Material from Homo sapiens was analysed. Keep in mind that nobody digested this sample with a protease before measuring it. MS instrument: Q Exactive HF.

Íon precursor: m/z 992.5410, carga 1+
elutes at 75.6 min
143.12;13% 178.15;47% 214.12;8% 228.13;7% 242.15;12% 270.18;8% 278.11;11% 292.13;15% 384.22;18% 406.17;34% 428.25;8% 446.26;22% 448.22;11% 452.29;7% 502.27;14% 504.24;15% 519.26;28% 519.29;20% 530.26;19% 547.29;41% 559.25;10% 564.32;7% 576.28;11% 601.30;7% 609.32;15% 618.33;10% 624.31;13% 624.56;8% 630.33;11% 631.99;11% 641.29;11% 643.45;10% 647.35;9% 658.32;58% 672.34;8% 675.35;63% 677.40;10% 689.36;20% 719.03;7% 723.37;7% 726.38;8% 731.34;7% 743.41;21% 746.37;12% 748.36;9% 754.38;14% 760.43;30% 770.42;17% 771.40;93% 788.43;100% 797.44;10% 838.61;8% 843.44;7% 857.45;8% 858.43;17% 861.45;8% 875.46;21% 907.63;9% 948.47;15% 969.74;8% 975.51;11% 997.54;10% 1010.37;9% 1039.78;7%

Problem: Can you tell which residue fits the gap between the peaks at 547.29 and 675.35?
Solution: The peaks are 128.06 apart, matching glutamine (Q) with residue mass 128.06.

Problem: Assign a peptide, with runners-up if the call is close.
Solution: GLVNYQISV
Conf.: high, 99%

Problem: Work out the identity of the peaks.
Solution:
143.12  a2
214.12  int VN
242.15  int QI
270.18  b3
278.11  int NY
292.13  int YQ
384.22  b4
406.17  int NYQ
428.25  y4-18
446.26  y4
519.26  int NYQI
519.29  a5
530.26  b5-17
547.29  b5
609.32  y5
647.35  a6
658.32  b6-17
675.35  b6
723.37  y6
760.43  a7
770.42  b7-18
771.40  b7-17
788.43  b7
857.45  b8-18
858.43  b8-17
875.46  b8
975.51  precursor-17